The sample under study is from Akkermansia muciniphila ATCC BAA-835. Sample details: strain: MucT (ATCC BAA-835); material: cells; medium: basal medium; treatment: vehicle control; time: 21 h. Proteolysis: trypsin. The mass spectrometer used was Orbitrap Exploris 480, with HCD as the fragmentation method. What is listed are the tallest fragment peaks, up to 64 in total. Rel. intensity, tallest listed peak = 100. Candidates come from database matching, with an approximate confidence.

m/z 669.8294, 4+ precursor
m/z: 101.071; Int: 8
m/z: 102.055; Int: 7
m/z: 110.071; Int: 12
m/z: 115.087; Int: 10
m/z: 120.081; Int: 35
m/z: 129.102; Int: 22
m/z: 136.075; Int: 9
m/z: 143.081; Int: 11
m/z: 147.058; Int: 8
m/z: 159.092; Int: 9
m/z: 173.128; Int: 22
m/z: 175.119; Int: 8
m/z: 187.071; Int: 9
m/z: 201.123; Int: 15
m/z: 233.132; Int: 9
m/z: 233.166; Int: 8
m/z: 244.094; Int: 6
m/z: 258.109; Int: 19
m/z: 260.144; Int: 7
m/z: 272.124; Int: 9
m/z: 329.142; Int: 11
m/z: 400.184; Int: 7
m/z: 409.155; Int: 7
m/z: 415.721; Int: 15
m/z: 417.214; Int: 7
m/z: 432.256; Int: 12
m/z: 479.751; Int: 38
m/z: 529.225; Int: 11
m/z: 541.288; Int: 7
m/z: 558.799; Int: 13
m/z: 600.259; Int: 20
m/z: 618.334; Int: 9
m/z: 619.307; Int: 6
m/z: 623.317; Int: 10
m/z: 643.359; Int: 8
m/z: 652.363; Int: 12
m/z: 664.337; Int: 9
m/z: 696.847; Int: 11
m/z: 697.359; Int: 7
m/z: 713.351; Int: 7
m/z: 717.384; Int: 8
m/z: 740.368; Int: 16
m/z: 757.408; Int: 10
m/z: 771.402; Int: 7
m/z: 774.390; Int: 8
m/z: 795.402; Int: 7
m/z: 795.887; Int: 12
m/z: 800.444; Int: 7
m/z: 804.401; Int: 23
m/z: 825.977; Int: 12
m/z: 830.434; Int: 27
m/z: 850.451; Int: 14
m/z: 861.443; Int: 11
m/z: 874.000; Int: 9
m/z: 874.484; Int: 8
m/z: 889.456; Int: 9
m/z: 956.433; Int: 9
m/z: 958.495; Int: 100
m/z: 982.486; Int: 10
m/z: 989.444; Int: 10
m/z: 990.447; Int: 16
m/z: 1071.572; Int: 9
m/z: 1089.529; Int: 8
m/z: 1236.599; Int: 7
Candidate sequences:
1. AADAAEAIGEGLQSFC(+71.04)IPGSVADERK: 90%
PTMs: propionamide on C16
Calculated monoisotopic mass: 2675.2861 Da
Backbone bonds with an ion: 18 of 25
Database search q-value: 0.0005
Source protein: GGGtGRT protein (Amuc_1903, B2UNK1)
Location: 74-99
Protein's organism: Akkermansia muciniphila
Residues the ladder does not order: G9-E10, G19-S20, V21-D23, E24-K26
Peak assignments:
* 958.495 = y9
* 479.751 = y9^2
* 120.081 = imm(F)
* 804.401 = y14^2
* 129.102 = y1-18
* 600.259 = b7
* 258.109 = b3
* 740.368 = y13^2
* 795.887 = y14-17^2
* 432.256 = y3
* 143.081 = b2
* 329.142 = b4
* 529.225 = b6
* 861.443 = y8
* 696.847 = y12^2
* 115.087 = a2
* 623.317 = y11^2
* 982.486 = y18^2
* 889.456 = y16^2
* 272.124 = int(AAE)
* 1071.572 = y10
* 187.071 = int(AD)
* 956.433 = b11
* 101.071 = imm(Q)
* 717.384 = y6
* 713.351 = b8
* 400.184 = b5
* 795.402 = y14-18^2
* 102.055 = imm(E)
* 409.155 = int(SFC(+71.04))
* 244.094 = int(GEG)